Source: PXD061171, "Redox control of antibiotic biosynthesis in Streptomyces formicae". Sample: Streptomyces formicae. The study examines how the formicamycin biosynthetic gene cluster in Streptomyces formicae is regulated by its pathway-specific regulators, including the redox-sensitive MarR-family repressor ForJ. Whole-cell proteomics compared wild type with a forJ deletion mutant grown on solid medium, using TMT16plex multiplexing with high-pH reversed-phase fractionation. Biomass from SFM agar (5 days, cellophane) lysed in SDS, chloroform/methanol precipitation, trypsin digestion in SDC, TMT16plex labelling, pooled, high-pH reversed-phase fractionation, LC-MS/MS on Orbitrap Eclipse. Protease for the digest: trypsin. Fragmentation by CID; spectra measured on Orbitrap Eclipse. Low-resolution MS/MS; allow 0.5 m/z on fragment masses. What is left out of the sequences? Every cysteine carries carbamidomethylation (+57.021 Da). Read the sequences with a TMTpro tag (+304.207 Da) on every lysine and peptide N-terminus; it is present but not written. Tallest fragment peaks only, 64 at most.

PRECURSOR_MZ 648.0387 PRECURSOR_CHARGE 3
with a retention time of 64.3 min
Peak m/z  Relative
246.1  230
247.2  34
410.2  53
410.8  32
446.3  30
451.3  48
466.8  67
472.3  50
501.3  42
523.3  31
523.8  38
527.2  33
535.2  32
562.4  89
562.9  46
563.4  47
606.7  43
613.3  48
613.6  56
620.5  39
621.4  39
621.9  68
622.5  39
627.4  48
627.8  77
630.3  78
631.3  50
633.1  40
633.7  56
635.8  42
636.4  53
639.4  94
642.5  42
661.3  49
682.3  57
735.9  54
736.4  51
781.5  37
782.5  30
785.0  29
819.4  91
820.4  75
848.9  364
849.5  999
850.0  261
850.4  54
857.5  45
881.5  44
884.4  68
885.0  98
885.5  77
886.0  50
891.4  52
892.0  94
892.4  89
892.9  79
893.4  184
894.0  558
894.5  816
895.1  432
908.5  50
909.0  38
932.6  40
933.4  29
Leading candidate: GAEQELIVVARPEAR, 90%
Modifications: only the fixed ones; Formula: C78[13C]7H145N23[15N]2O26; Calculated mass: 1941.0968 Da; Intensity explained: 15%; Bonds covered: 5 of 14; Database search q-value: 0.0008; Observed mass: 1941.094 Da; Order taken from the database: G1-E5, I7-R11, P12-E13
Ions assigned:
  246.1 y2
  472.3 y4
  819.4 b5
  932.6 b6
  848.9 b13(2+)
  885.0 b14(2+)
  562.4 b3 or y10(2+)
  933.4 b6 iso1